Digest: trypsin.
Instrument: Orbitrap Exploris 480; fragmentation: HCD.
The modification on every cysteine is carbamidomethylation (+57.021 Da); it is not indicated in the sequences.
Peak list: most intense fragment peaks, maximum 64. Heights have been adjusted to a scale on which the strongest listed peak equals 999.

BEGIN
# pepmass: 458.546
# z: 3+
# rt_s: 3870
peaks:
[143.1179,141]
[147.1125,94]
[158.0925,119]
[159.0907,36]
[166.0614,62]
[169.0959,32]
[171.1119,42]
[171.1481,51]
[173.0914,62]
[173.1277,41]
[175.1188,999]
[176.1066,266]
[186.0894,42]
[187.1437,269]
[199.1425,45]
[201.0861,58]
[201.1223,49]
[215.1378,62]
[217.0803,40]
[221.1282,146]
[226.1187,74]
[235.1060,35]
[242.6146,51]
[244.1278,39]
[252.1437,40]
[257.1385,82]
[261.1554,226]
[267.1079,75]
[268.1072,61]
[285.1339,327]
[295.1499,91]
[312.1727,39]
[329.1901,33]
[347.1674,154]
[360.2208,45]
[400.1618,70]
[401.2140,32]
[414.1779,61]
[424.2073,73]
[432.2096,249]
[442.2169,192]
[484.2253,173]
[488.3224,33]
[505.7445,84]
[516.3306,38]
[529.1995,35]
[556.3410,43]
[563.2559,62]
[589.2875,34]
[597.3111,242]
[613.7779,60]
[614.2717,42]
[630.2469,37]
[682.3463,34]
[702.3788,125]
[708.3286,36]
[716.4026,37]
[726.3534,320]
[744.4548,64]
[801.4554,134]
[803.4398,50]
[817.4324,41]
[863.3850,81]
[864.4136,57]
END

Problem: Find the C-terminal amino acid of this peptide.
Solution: Arginine, i.e. R.

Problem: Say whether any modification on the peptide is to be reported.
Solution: Negative.

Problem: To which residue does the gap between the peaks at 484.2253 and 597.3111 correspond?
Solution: Taking the difference yields 113.0858, in agreement with leucine or isoleucine (L/I), residue mass 113.0841.

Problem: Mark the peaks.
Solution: 175.1188 (y1 +R); 347.1674 (y3 +GD); 484.2253 (y4 +H); 242.6146 (y4²⁺); 597.3111 (y5 +L); 726.3534 (y6 +E); 432.2096 (y7²⁺ +H); 505.7445 (y8²⁺ +F); 563.2559 (y9²⁺ +D); 613.7779 (y10²⁺ +T); 158.0925 (y1-NH3); 221.1282 (a2); 217.0803 (internal TD); 257.1385 (internal FH-CO); 267.1079 (internal HE); 285.1339 (internal FH); 400.1618 (internal DFH); 414.1779 (internal FHE)

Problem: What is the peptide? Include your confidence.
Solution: FTDFHELHGDR (prob. 0.99)

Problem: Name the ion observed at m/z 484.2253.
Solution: m/z 484.2253 is y4: the last 4 residues (HGDR), charge 1+.

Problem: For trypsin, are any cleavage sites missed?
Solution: None present.

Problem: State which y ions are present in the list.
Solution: y1, y3, y4, y5, y6, y7, y8, y9 and y10.

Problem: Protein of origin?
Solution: Acetyl-coenzyme A carboxylase carboxyl transferase subunit alpha (accA, Q1LPF3), residues 80 to 90.